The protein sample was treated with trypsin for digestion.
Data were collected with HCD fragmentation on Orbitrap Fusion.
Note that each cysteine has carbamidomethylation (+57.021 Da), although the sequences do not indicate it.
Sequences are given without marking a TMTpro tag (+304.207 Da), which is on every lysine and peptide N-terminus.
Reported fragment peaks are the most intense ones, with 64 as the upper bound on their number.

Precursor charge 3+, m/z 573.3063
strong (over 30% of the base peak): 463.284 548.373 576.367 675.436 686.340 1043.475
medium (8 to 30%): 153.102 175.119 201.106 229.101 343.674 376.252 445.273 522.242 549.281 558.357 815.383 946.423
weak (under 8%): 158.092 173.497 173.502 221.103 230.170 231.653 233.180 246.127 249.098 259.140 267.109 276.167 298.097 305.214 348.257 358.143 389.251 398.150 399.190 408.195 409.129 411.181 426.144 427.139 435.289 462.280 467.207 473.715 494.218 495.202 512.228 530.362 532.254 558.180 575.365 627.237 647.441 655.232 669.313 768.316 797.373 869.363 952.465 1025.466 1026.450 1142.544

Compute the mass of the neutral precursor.
Computed: 1716.897 Da. Method: (m/z − 1.00728) × 3.

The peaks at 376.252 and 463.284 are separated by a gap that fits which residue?
Gap 87.032: serine (S), residue mass 87.032.

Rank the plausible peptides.
ASLVPMEHCITR
Estimated confidence: 99%

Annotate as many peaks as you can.
y1-NH3 = 158.09 | y1 = 175.12 | int. PM-CO = 201.11 | int. PM = 229.10 | int. EH-H2O = 249.10 | y2-NH3 = 259.14 | int. EH = 267.11 | y2 = 276.17 | int. HC = 298.10 | intact tag = 305.21 | y5++ = 343.67 | a1 = 348.26 | int. PME = 358.14 | b1 = 376.25 | y3 = 389.25 | int. MEH = 398.15 | y6-H2O++ = 399.19 | y6++ = 408.20 | int. EHC-H2O = 409.13 | int. HCI = 411.18 | int. EHC = 427.14 | a2 = 435.29 | b2-H2O = 445.27 | b2 = 463.28 | y7++ = 473.72 | int. PMEH = 495.20 | int. HCIT = 512.23 | y8++ = 522.24 | y4-NH3 = 532.25 | a3 = 548.37 | y4 = 549.28 | int. MEHC = 558.18 | b3-H2O = 558.36 | b3 = 576.37 | a4 = 647.44 | int. PMEHC = 655.23 | y5-NH3 = 669.31 | b4 = 675.44 | y5 = 686.34 | int. PMEHCI = 768.32 | y6-H2O = 797.37 | y6 = 815.38 | y7 = 946.42 | y8-H2O = 1025.47 | y8-NH3 = 1026.45 | y8 = 1043.48 | y9 = 1142.54

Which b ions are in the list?
b1, b2, b3 and b4.

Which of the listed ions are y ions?
y1, y2, y3, y4, y5, y6, y7, y8 and y9.

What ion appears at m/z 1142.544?
m/z 1142.544 corresponds to y9, i.e. the last 9 residues (VPMEHCITR), charge 1+.